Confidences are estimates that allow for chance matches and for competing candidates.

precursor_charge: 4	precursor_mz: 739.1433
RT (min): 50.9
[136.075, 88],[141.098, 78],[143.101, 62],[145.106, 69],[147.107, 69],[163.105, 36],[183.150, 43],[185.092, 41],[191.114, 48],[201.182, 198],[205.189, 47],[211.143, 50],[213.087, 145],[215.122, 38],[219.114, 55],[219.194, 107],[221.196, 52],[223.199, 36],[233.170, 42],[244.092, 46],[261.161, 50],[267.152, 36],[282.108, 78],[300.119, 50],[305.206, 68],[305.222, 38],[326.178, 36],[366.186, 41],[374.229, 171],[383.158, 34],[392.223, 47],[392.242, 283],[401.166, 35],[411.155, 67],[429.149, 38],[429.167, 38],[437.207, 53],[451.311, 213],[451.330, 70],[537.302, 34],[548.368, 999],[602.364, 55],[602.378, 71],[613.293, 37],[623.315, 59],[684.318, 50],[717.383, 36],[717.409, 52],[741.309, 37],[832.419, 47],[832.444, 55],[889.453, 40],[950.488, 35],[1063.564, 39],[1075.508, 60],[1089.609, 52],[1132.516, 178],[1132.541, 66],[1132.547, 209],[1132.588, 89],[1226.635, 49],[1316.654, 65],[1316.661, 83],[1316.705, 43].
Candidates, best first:
* [iTRAQ8plex]-SPN[Deamidated]DIGADGIAFFIAAPDSQIPK[iTRAQ8plex]	85%
Mods: an iTRAQ 8-plex tag on the N-terminus, deamidation on N3 and an iTRAQ 8-plex tag on K23; Chemical formula: C120[13C]14H209N31[15N]2O41; Monoisotopic mass: 2952.5694 Da; Intensity explained: 38%; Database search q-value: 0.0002; From protein: Mannose/glucose-binding lectin (B4UWC8); Neutral mass: 2952.544 Da; Order not fixed by the main ion series: P2-I5, A7-D8, I10-A11, F12-I21
Fragment assignments:
548.368: y2
392.242: b1
451.311: y1
1316.661: b11
282.108: internal PDS-H2O
1132.541: b9
1075.508: b8
832.444: b5
300.119: internal PDS
244.092: internal GAD
889.453: b6
401.166: internal N[Deamidated]DIG

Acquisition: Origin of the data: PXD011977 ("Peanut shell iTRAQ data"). Organism of origin: Arachis hypogaea. The sample: run type: fraction series; material: shell; extract: high-pH reversed-phase peptide fraction; itraq channels: mixed treatment conditions. Digest: trypsin. The mass spectrometer was TripleTOF 5600.